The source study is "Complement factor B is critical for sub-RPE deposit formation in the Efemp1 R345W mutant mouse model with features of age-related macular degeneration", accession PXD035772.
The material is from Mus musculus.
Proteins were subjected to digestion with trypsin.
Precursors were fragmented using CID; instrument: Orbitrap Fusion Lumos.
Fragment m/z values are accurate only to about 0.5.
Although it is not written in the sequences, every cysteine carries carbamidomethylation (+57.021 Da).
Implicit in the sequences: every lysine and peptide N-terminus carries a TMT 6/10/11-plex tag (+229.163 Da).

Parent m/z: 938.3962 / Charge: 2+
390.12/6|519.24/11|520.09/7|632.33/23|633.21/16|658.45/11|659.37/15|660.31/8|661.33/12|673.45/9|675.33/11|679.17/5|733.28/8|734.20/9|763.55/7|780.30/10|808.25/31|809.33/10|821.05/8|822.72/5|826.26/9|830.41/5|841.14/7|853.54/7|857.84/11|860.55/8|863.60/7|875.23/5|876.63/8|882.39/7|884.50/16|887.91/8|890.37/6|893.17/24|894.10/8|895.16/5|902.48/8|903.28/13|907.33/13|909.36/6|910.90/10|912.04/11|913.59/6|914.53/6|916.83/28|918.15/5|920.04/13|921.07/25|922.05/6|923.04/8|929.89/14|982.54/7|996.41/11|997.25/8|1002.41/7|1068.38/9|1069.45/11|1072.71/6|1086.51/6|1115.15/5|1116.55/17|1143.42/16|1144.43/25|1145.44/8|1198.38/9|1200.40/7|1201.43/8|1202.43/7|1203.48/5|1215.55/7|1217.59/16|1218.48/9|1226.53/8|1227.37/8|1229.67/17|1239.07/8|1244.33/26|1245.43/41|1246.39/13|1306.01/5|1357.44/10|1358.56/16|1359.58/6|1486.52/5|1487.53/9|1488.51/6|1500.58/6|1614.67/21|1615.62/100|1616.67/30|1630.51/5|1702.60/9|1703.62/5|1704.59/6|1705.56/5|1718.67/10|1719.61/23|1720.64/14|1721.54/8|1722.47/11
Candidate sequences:
1. CECEMGFTPASDSR (99%)
Modified residues: only the fixed ones | Matched intensity: 19% | Bonds covered: 7 of 13 | Protein match: Fibrillin-2 (Fbn2, Q61555) | Taxon: Mus musculus | Measured neutral mass: 1874.778 Da | Order taken from the database: C3-E4, M5-G6, P9-D12, S13-R14
Peak assignments: {"b1": 390.12, "b2": 519.24, "y6": 632.33, "b3-18": 661.33, "y7": 733.28, "a4": 780.30, "b4": 808.25, "b4 iso1": 809.33, "b6": 996.41, "b6 iso1": 997.25, "y10": 1068.38, "b7": 1143.42, "b8-18": 1226.53, "b8": 1244.33, "y12": 1357.44, "y13": 1486.52, "b12": 1614.67}